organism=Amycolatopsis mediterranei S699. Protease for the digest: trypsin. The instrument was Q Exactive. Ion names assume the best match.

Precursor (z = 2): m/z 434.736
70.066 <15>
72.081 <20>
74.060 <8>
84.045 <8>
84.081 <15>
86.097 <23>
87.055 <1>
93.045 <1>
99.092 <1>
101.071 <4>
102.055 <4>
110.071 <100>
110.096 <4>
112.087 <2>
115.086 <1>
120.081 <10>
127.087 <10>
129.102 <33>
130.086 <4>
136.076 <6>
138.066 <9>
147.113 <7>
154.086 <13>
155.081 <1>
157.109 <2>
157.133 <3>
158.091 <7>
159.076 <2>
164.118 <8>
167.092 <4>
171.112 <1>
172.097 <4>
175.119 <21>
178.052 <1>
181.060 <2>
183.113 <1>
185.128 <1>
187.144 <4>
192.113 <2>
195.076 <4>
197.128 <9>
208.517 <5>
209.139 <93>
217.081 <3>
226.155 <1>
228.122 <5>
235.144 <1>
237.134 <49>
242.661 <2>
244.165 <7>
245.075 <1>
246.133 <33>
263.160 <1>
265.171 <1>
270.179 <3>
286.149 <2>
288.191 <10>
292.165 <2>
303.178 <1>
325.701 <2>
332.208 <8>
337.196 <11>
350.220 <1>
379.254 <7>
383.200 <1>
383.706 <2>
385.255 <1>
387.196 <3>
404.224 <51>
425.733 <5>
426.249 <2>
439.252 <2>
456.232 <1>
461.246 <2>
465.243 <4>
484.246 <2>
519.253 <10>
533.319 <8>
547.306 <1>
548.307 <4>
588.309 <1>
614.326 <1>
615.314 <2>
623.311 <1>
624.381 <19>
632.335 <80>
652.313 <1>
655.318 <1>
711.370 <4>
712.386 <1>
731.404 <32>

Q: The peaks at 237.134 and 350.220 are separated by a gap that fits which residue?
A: A gap of 113.086 fits leucine or isoleucine (L/I), residue mass 113.084.

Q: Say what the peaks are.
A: 175.119 = y_1, 303.178 = y_3, 404.224 = y_4, 519.253 = y_5, 632.335 = y_6, 731.404 = y_7, 237.134 = b_2, 350.220 = b_3, 465.243 = b_4, 623.311 = b_6, 157.109 = y_1-H2O, 158.091 = y_1-NH3, 286.149 = y_3-NH3, 387.196 = y_4-NH3, 614.326 = y_6-H2O, 615.314 = y_6-NH3, 332.208 = b_3-H2O, 209.139 = a_2, 425.733 = precursor-H2O++, 159.076 = internal-TG, 217.081 = internal-DT, 72.081 = Imm-V, 74.060 = Imm-T, 86.097 = Imm-L/I, 110.071 = Imm-H, 112.087 = Imm-R-NH3

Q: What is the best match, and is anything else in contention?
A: HVLDTGAR
How sure: firm

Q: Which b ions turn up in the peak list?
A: b2, b3, b4 and b6.

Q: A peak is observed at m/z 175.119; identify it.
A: At m/z 175.119 the ion is y_1, which denotes the last residue (R), charge 1+.

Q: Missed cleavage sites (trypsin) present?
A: Count: 0.